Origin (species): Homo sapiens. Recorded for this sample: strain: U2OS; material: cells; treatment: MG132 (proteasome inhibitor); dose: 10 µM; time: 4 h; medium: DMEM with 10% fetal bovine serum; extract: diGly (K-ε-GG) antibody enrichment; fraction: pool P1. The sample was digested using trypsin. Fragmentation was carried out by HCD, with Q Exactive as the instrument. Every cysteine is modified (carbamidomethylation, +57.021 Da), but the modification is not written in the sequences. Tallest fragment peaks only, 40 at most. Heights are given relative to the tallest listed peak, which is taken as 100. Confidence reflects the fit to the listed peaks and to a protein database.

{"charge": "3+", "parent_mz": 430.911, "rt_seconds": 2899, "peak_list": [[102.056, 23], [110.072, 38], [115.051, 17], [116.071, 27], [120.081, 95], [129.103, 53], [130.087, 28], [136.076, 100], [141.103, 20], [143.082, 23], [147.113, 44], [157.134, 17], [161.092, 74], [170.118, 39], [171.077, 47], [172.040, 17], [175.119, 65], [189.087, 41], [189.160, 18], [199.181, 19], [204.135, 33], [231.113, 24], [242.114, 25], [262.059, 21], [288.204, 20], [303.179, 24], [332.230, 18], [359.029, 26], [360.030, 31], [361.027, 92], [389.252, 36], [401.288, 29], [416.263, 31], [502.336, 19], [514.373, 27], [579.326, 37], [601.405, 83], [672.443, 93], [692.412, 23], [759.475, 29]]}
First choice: K(+114.04)NIEIYIQR
P(correct): 99%
Other candidates: n/a
Modified residues: a diglycine remnant of ubiquitin on K1 | Explained intensity: 20% | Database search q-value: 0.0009 | Precursor neutral mass: 1289.711 Da
Labelled peaks:
175.119: y1
303.179: y2
416.263: y3
579.326: y4
692.412: y5
102.056: E immonium
136.076: Y immonium